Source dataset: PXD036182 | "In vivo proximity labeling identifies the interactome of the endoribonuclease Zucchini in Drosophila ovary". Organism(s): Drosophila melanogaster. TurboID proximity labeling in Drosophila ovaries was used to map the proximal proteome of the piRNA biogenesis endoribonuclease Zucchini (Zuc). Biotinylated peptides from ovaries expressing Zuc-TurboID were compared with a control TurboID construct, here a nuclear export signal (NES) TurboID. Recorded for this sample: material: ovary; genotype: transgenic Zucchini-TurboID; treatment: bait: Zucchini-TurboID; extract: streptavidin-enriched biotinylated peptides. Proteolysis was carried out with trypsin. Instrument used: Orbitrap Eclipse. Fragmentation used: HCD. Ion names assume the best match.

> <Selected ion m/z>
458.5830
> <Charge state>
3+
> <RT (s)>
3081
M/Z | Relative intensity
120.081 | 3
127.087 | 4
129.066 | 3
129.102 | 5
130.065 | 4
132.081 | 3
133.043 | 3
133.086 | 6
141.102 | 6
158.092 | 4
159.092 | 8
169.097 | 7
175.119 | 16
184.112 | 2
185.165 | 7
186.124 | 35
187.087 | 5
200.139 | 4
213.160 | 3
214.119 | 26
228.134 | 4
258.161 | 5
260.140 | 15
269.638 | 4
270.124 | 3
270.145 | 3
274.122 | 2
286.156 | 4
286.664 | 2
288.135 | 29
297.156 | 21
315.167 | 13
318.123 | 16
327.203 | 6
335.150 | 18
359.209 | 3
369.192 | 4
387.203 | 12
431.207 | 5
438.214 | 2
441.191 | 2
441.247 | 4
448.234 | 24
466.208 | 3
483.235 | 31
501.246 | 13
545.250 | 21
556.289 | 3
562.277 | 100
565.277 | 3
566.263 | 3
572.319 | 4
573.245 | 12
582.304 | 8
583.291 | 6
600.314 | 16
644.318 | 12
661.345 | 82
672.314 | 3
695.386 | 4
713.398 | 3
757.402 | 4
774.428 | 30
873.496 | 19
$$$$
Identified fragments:
- 175.119: y1
- 335.150: y2
- 448.234: y3
- 562.277: y4
- 661.345: y5
- 774.428: y6
- 873.496: y7
- 214.119: b2
- 315.167: b3
- 501.246: b4
- 600.314: b5
- 713.398: b6
- 158.092: y1-NH3
- 318.123: y2-NH3
- 431.207: y3-NH3
- 545.250: y4-NH3
- 644.318: y5-NH3
- 757.402: y6-NH3
- 297.156: b3-H2O
- 483.235: b4-H2O
- 582.304: b5-H2O
- 583.291: b5-NH3
- 695.386: b6-H2O
- 186.124: a2
- 572.319: a5
- 185.165: internal-VI-CO
- 200.139: internal-NL-CO
- 213.160: internal-VI
- 228.134: internal-NL
- 258.161: internal-WV-CO
- 260.140: internal-TW-CO
- 270.124: internal-TW-H2O
- 274.122: internal-LC(cam)
- 286.156: internal-WV
- 288.135: internal-TW
- 327.203: internal-IVN
- 369.192: internal-VTW-H2O
- 387.203: internal-VTW
- 133.043: imm. C(cam)
- 159.092: imm. W
First choice: NVTWVIVNLC(cam)R
How sure: 0.99
Modifications: carbamidomethylation on C10; Calculated mass: 1372.7285 Da; Mass error: -1.0 ppm; Cleavages seen: 9 of 10; Protein: Karyopherin alpha 3 (Kap-alpha3, O76522); Protein positions: 214-224; Taxon: Drosophila melanogaster; Neutral mass: 1372.727 Da; Stretches of unproven order: N1-V2